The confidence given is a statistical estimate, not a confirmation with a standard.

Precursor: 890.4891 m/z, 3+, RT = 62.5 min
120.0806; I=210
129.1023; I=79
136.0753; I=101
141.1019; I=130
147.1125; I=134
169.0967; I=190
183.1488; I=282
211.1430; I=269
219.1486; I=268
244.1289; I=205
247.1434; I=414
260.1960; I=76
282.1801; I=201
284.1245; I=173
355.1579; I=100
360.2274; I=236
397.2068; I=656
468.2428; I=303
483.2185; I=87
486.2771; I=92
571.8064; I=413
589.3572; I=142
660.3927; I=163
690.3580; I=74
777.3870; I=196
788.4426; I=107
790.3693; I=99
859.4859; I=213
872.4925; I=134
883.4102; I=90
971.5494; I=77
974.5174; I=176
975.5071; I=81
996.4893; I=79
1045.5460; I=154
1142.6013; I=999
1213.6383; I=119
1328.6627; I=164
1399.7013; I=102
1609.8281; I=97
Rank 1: FVLLTSAASVAPLADAPADAQASELLK
Certainty: confident
PTMs: none
Molecular formula: C120H197N29O39
Theoretical neutral mass: 2668.4323 Da
Intensity explained: 87%
Bond coverage: 15 of 26
Assignments: 1142.6013 is y11, 397.2068 is internal-PLAD, 247.1434 is b2, 571.8064 is y11++, 468.2428 is internal-PLADA, 183.1488 is internal-PL-CO, 211.1430 is internal-PL, 219.1486 is a2, 360.2274 is b3, 859.4859 is y8, 120.0806 is imm F, 282.1801 is internal-APL, 169.0967 is internal-AP, 974.5174 is y9, 284.1245 is internal-DAP, 1328.6627 is y13, 660.3927 is y6, 1045.5460 is y10, 589.3572 is y5, 872.4925 is b9-H2O, 147.1125 is y1, 141.1019 is internal-AP-CO, 1213.6383 is y12, 788.4426 is y7, 1399.7013 is y14, 355.1579 is internal-ADAP, 1609.8281 is y16, 483.2185 is internal-PADAQ, 129.1023 is y1-H2O, 971.5494 is b10-H2O, 260.1960 is y2

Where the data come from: The proteins underwent trypsin digestion. Data were collected with HCD fragmentation on Q Exactive.